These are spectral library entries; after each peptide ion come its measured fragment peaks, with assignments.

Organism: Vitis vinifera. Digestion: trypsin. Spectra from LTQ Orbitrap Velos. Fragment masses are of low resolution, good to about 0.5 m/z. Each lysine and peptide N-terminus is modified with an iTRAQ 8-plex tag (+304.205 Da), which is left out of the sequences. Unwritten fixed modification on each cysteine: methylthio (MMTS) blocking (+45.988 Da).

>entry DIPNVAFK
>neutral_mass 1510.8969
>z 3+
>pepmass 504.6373
| mass | Rel. Int. | Ion |
| ----- | ----- | ----- |
| 129.10 | 1 |  |
| 143.11 | 3 |  |
| 145.11 | 1 |  |
| 147.11 | 1 |  |
| 167.08 | 2 |  |
| 184.11 | 3 |  |
| 191.12 | 4 |  |
| 201.19 | 4 |  |
| 203.18 | 2 |  |
| 211.14 | 1 |  |
| 212.10 | 22 |  |
| 219.19 | 9 |  |
| 221.19 | 5 |  |
| 223.20 | 3 |  |
| 266.15 | 10 |  |
| 283.19 | 2 |  |
| 299.73 | 14 | y2^2+ |
| 305.22 | 4 |  |
| 311.18 | 4 |  |
| 315.69 | 9 | b3^2+ |
| 325.21 | 1 |  |
| 335.27 | 3 | y3^2+ |
| 337.19 | 1 |  |
| 372.75 | 5 | b4^2+ |
| 380.23 | 2 |  |
| 382.23 | 1 |  |
| 384.80 | 2 | y4^2+ |
| 399.74 | 3 |  |
| 408.23 | 5 |  |
| 420.24 | 39 | b1 |
| 422.28 | 31 | b5^2+ |
| 427.47 | 2 |  |
| 451.34 | 52 | y1 |
| 454.27 | 4 |  |
| 457.77 | 50 | b6^2+ |
| 487.38 | 2 |  |
| 490.33 | 10 | y6^2+ |
| 492.81 | 4 |  |
| 498.62 | 4 | prec-H2O^3+ |
| 520.31 | 2 |  |
| 522.29 | 1 |  |
| 531.32 | 13 | b7^2+ |
| 533.32 | 74 | b2 |
| 546.37 | 2 |  |
| 598.40 | 100 | y2 |
| 604.37 | 3 |  |
| 645.04 | 1 |  |
| 646.53 | 2 |  |
| 647.46 | 4 |  |
| 669.44 | 50 | y3 |
| 716.42 | 4 |  |
| 744.42 | 76 | b4 |
| 768.50 | 5 | y4 |
| 815.49 | 3 |  |
| 843.52 | 18 | b5 |
| 869.50 | 1 |  |
| 882.54 | 4 | y5 |
| 893.50 | 2 |  |
| 897.54 | 3 | b6-NH3 |
| 914.58 | 21 | b6 |
| 1078.64 | 1 |  |
| 1332.07 | 1 |  |
Conf.: 99%